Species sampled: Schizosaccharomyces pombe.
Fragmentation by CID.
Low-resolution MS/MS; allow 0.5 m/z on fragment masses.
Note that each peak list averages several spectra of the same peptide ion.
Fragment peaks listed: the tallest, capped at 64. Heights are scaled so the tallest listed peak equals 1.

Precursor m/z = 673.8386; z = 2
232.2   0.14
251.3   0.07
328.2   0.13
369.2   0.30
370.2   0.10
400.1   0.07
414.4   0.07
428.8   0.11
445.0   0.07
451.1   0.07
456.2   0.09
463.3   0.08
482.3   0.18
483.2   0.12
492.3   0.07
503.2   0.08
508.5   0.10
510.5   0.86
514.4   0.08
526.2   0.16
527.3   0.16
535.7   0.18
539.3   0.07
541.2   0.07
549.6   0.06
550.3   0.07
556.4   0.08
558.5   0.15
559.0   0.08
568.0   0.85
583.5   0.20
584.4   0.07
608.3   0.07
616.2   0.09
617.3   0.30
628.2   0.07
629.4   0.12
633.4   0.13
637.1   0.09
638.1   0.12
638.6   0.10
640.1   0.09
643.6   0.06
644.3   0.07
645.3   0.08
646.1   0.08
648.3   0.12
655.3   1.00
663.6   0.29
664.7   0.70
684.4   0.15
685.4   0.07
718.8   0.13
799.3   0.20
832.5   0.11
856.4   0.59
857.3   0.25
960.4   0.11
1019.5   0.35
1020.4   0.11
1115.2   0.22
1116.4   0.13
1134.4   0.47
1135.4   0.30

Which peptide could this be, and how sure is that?
IVDYGDTTLHGR
P(correct): 0.99
Other contenders: none in contention

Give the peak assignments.
232.2 (y2 +GR) | 369.2 (y3 +H) | 482.3 (y4 +L) | 684.4 (y6 +TT) | 799.3 (y7 +D) | 856.4 (y8 +G) | 428.8 (y8 2+) | 1019.5 (y9 +Y) | 510.5 (y9 2+) | 1134.4 (y10 +D) | 568.0 (y10 2+) | 617.3 (y11 2+ +V) | 328.2 (b3 +IVD) | 608.3 (y11-H2O 2+) | 645.3 (b6-H2O) | 960.4 (b9-H2O) | 463.3 (a4) | 664.7 (precursor-H2O 2+) | 370.2 (y3 isotope) | 685.4 (y6 isotope) | 857.3 (y8 isotope) | 1020.4 (y9 isotope) | 1135.4 (y10 isotope)

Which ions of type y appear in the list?
y2, y3, y4, y6, y7, y8, y9, y10 and y11.